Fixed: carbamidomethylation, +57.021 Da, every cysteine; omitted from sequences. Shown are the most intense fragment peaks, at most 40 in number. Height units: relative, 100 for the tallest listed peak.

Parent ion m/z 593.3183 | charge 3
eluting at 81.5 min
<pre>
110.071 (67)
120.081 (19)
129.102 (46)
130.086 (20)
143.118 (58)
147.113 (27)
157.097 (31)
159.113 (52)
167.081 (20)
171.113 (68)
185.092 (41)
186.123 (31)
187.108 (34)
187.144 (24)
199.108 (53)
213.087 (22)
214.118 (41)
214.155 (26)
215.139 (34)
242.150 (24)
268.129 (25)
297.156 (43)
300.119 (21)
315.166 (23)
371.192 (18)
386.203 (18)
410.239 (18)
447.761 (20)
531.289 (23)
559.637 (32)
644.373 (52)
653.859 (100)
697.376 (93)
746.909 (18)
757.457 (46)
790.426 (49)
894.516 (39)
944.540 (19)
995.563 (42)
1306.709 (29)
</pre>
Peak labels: imm. H (110.071), y1-H2O (129.102), y1-NH3 (130.086), y1 (147.113), int(PS-CO) (157.097), int(SV-CO) (159.113), int(PS-H2O) (167.081), a2 (171.113), int(PS) (185.092), int(SV) (187.108), b2 (199.108), int(PD) (213.087), int(LQ-CO) (214.155), int(LQ) (242.150), b3-H2O (268.129), int(SPD) (300.119), int(PSVS) (371.192), y3-NH3 (386.203), y7++ (447.761), y4 (531.289), y15+++ (559.637), y5 (644.373), y11++ (653.859), y12++ (697.376), y13++ (746.909), y6 (757.457), y14++ (790.426), y7 (894.516), y8 (995.563), y11 (1306.709)
Peptide call: TPSVSPDVTHLLQQQK
Posterior probability: 99%
Elemental formula: C77H128N22O26
Bond coverage: 11 of 15
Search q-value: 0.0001
From protein: Retinal-specific phospholipid-transporting ATPase ABCA4 (ABCA4, F1MWM0)
Residues whose order the peaks leave open: P6-V8

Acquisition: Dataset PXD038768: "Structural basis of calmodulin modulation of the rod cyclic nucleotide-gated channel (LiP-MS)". Source organism: Bos taurus. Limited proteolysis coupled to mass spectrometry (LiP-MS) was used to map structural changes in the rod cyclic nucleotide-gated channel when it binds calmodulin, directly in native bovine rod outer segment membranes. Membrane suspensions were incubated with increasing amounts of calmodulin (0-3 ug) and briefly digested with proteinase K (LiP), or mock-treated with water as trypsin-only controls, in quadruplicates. The sample: material: rod outer segment membranes. Enzymatic digestion was performed using trypsin. Instrument used: Orbitrap Exploris 480. Fragmentation used: HCD.